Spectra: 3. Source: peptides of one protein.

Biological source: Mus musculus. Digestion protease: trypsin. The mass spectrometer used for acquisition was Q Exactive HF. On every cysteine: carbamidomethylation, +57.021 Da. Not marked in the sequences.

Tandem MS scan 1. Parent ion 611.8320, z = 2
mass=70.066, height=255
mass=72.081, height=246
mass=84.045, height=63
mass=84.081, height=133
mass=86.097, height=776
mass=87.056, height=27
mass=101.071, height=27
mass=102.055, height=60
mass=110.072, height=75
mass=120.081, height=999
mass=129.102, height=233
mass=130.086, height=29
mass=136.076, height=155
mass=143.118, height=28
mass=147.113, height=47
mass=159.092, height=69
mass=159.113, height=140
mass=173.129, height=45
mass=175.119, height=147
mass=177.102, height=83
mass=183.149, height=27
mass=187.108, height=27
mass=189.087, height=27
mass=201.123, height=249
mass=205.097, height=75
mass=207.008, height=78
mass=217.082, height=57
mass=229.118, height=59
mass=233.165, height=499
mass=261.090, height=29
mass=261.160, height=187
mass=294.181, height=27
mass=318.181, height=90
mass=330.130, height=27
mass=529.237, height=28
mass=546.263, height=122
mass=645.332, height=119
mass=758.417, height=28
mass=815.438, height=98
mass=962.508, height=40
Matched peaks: y1 at 175.119, y4 at 546.263, y5 at 645.332, y6 at 758.417, y7 at 815.438, y8 at 962.508, b2 at 261.160, y4-NH3 at 529.237, a2 at 233.165, internal FG-CO at 177.102, internal FG at 205.097, internal LFG at 318.181, imm V at 72.081, imm E-H2O at 84.045, imm L/I at 86.097, imm N at 87.056, imm Q at 101.071, imm E at 102.055, imm F at 120.081
Proposed sequence: FLFGLVNQER, secure

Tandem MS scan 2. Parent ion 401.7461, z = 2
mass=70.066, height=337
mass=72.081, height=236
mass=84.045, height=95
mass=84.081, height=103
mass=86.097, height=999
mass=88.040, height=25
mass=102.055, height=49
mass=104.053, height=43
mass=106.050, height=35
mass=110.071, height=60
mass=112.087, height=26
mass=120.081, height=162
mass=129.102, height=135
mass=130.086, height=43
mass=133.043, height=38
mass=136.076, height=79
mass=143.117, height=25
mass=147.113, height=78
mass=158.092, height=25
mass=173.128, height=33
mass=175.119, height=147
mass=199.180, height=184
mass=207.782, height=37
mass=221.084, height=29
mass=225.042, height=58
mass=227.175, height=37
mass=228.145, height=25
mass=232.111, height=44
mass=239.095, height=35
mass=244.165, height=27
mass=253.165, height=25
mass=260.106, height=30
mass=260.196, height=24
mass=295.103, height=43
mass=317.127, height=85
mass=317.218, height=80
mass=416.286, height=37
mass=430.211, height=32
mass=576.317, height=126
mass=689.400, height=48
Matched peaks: y1 at 147.113, y2 at 260.196, y3 at 317.218, y4 at 416.286, y5 at 576.317, y6 at 689.400, b2 at 227.175, y1-H2O at 129.102, y1-NH3 at 130.086, a2 at 199.180, internal CV-CO at 232.111, internal CV at 260.106, internal CVG at 317.127, internal LCVG at 430.211, imm V at 72.081, imm K-NH3 at 84.081, imm L/I at 86.097, imm C(cam) at 133.043
Proposed sequence: LLCVGLK, secure

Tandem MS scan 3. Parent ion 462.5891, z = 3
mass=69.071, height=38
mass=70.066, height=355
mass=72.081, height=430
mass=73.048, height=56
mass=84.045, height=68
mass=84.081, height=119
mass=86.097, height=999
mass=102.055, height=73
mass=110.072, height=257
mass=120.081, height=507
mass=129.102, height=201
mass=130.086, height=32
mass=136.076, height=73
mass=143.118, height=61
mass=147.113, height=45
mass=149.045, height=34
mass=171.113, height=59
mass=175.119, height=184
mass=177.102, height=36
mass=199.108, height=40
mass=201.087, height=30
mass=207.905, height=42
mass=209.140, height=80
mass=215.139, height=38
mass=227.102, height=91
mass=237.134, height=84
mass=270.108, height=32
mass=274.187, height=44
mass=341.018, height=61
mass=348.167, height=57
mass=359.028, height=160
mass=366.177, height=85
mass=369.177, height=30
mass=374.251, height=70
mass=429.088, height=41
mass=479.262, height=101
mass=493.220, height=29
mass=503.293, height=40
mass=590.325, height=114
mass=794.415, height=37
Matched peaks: y1 at 175.119, y3 at 374.251, y4 at 503.293, y5 at 590.325, y7 at 794.415, b2 at 237.134, b3 at 366.177, b4 at 479.262, b3-H2O at 348.167, a2 at 209.140, internal LG-CO at 143.118, internal LG at 171.113, internal EA at 201.087, imm V at 72.081, imm E-H2O at 84.045, imm K-NH3 at 84.081, imm L/I at 86.097, imm E at 102.055, imm H at 110.072, imm F at 120.081
Proposed sequence: HVEILGFSEAKR, secure

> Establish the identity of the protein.
NACHT, LRR and PYD domains-containing protein 3 (Nlrp3, Q8R4B8).

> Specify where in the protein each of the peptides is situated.
HVEILGFSEAKR (363-374), FLFGLVNQER (577-586), LLCVGLK (814-820).

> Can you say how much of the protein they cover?
Together they cover 29 out of 1033 residues (3%).